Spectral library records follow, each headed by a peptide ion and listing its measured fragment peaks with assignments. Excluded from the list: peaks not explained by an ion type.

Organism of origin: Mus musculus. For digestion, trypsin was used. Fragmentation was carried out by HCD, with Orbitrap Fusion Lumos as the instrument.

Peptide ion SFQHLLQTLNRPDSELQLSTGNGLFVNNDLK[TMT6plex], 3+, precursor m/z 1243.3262
120.081 115 Imm-F
207.113 227 a2
223.155 130 HL-CO internal
230.170 464 cleaved tag
235.108 115 b2
251.150 228 HL internal
266.125 96 QH internal
363.166 147 b3
376.276 597 y1
379.209 92 QHL internal
472.230 427 a4
489.360 999 y2
500.225 721 b4
585.314 343 a5
604.387 157 y3
613.309 674 b5
718.430 340 y4
726.393 334 b6
815.446 143 y5-NH3
832.473 823 y5
854.452 124 b7
883.945 125 b15++
931.541 472 y6
937.490 67 b8-H2O
940.488 66 b16++
940.989 105 b16++ iso1
1004.516 137 b17++
1061.577 80 y7-NH3
1078.609 605 y7
1191.694 88 y8
1248.715 217 y9
1338.725 97 b11
1419.779 173 y11
1493.285 87 y25-NH3++
1520.822 83 y12
1521.828 92 y12 iso1
1558.333 85 y26++
1590.835 65 y13-NH3
1607.859 163 y13
1766.883 74 b15
Confidence: very strong, 99%

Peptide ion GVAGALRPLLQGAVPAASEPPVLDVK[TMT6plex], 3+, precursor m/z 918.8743
141.102 88 PA-CO internal
169.097 202 PA internal
169.133 132 VP-CO internal
197.128 110 VP internal
211.144 50 PL internal
230.170 182 cleaved tag
240.134 196 PAA internal
257.124 52 QGA internal
294.181 53 PPV internal
327.167 62 PAAS internal
376.276 398 y1
407.265 70 PPVL internal
425.240 64 PVLD internal
450.292 48 y6++
456.209 42 PAASE internal
475.344 689 y2
498.819 494 y7++
522.293 143 PPVLD internal
567.343 74 b12++
590.372 485 y3
621.361 49 PPVLDV internal
625.378 145 b7
703.456 412 y4
727.431 236 b16-H2O++
802.524 115 y5
807.520 50 a9
835.515 49 b9
899.576 330 y6
920.604 59 a10
948.599 111 b10
996.630 976 y7
1076.656 66 b11
1125.671 49 y8
1133.681 60 b12
1176.722 244 a13
1204.717 250 b13
1212.703 94 y9
1275.791 999 a14
1303.784 360 b14
1451.831 100 y12
1730.993 248 a19
1731.995 364 a19 iso1
1758.987 109 b19
1759.990 178 b19 iso1
Confidence: very strong, 99%

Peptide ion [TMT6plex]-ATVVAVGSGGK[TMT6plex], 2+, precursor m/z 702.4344
201.123 36 TV internal
230.170 704 cleaved tag
273.212 185 a1
301.207 336 b1
371.229 32 TVVA internal
374.260 106 a2
376.276 203 y1
384.245 54 b2-H2O
402.255 626 b2
433.297 114 y2
473.329 297 a3
483.313 124 b3-H2O
490.319 222 y3
501.324 747 b3
572.397 99 a4
577.351 226 y4
600.392 805 b4
634.372 999 y5
643.434 70 a5
671.429 937 b5
693.429 171 precursor-H2O++
733.441 560 y6
742.501 55 a6
770.497 386 b6
804.477 903 y7
827.518 181 b7
903.545 602 y8
914.550 90 b8
971.571 49 b9
1002.614 184 y9
1028.594 55 b10
1103.661 296 y10
Confidence: very strong, 99%